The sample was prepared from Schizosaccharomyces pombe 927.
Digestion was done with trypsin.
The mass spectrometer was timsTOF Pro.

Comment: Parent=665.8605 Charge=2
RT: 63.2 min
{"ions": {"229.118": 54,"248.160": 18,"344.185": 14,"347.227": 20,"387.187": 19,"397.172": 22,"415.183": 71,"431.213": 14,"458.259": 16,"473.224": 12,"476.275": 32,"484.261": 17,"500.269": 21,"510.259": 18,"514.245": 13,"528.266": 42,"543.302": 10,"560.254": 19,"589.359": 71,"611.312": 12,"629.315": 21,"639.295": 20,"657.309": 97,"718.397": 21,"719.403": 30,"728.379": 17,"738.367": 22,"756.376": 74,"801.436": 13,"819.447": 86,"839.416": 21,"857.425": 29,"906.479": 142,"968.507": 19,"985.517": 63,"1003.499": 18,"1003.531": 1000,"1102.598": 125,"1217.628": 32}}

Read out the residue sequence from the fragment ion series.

The precursor has m/z 665.8605 and charge 2+, which gives a neutral mass of 1329.706 Da.

y ions: C-terminus first, starting mass water plus a proton (19.018):
y2 248.160: +229.142 = a gap, perhaps K + T
y3 347.227: +99.067 = V
y4 476.275: +129.048 = E
y5 589.359: +113.084 = L/I
y6 718.397: +129.038 = E
y7 819.447: +101.050 = T
y8 906.479: +87.032 = S
y9 1003.531: +97.052 = P
y10 1102.598: +99.067 = V
y11 1217.628: +115.030 = D
What is left from the last y ion to MH+: 113.09 = L/I

Together the steps give LDVPSTELEV[229.142 Da], with each open stretch written as its mass. Each L may be isoleucine.

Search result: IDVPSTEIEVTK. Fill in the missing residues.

229.142: TK, 229.143 by calculation
Peptide mass: 1329.703 Da (calculated).

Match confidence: 99%
Peak identities: 248.160 y2; 347.227 y3; 476.275 y4; 589.359 y5; 718.397 y6; 819.447 y7; 906.479 y8; 1003.531 y9; 1102.598 y10; 1217.628 y11; 229.118 b2; 458.259 y4-18; 801.436 y7-18; 985.517 y9-18; 415.183 internal-PSTE; 431.213 internal-STEI; 473.224 internal-TEIE; 528.266 internal-PSTEI; 657.309 internal-PSTEIE